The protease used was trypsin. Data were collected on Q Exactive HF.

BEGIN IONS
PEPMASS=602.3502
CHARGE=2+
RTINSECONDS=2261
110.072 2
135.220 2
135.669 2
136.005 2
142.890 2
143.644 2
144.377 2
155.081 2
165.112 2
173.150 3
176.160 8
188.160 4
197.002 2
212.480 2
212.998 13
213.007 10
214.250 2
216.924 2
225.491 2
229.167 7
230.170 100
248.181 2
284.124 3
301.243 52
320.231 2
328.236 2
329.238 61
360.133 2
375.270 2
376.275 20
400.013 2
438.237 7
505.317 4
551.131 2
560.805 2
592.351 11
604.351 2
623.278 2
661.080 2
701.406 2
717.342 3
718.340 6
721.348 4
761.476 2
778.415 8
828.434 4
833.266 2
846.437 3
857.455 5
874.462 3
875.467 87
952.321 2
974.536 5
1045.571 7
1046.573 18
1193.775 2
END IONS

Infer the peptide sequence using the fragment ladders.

Taking the precursor at m/z 602.3502 with its charge of 2+, we get a neutral mass of 1202.686 Da.

y ladder, starting at 19.018 for water plus a proton, read from the C-terminus:
y1 376.275: +357.257 = K(+229.16)
y2 505.317: +129.042 = E
y3 592.351: +87.034 = S
y(n) 778.415: +186.064 = a gap, perhaps W, or A + D, or E + G
y(n) 875.467: +97.052 = P
Going from the last y ion to the whole peptide (MH+): 328.23 = V with the terminal +229.16

b series, N-terminal end first, starting from the mass of a proton (1.007):
b1 329.238: +328.231 = V with the terminal +229.16
b(n) 828.434: +499.196 = a gap that this step does not resolve
From the final b ion to the full peptide (MH+, water subtracted): 357.25 = K(+229.16)

Result: [TMT6plex]-VP<186.064>SEK[TMT6plex], incomplete where a mass is shown.

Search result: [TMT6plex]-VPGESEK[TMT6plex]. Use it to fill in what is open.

186.064 Da is GE, whose residues add up to 186.064.
The whole peptide comes to 1202.691 Da, against 1202.686 measured.

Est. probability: 99%
Fragment ions: 155.081 PG internal, 230.170 tag ion, 284.124 PGE internal, 301.243 a1+, 329.238 b1+, 376.275 y1+, 438.237 y6++, 505.317 y2+, 592.351 y3+, 778.415 y5+, 828.434 b6+, 857.455 y6-H2O+, 875.467 y6+